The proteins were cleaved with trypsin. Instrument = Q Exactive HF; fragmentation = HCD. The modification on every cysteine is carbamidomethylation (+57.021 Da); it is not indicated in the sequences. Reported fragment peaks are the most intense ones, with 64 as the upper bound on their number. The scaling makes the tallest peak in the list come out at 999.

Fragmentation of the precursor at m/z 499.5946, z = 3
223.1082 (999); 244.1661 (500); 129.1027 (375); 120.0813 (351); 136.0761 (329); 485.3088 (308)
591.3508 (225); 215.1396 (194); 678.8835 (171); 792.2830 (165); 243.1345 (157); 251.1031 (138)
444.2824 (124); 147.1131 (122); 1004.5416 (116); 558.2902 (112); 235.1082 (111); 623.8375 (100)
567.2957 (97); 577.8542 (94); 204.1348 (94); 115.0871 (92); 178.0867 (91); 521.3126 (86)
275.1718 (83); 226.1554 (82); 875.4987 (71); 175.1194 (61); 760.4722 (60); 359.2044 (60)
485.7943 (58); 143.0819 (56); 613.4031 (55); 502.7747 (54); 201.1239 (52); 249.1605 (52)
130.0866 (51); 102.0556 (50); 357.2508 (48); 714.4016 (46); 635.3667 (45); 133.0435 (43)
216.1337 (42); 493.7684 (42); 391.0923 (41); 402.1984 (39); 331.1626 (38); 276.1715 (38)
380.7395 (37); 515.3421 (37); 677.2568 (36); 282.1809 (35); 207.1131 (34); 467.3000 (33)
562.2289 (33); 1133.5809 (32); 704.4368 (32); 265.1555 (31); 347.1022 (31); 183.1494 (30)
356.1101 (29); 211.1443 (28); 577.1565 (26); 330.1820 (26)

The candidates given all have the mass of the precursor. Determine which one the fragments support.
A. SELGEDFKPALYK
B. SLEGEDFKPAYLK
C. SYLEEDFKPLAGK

C, that is, SYLEEDFKPLAGK. The matched b and y ions number 2 for A, 3 for B and 14 for C.

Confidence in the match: 0.99
Peak labels:
147.11 → y1
204.13 → y2
275.17 → y3
485.31 → y5
613.40 → y6
760.47 → y7
380.74 → y7(2+)
875.50 → y8
1004.54 → y9
502.77 → y9(2+)
1133.58 → y10
567.30 → y10(2+)
623.84 → y11(2+)
251.10 → b2
129.10 → y1-H2O
130.09 → y1-NH3
493.77 → y9-H2O(2+)
558.29 → y10-H2O(2+)
223.11 → a2
183.15 → internal PL-CO
211.14 → internal PL
215.14 → internal LE-CO
226.16 → internal KP
243.13 → internal LE
276.17 → internal FK
282.18 → internal PLA
102.06 → imm. E
120.08 → imm. F
136.08 → imm. Y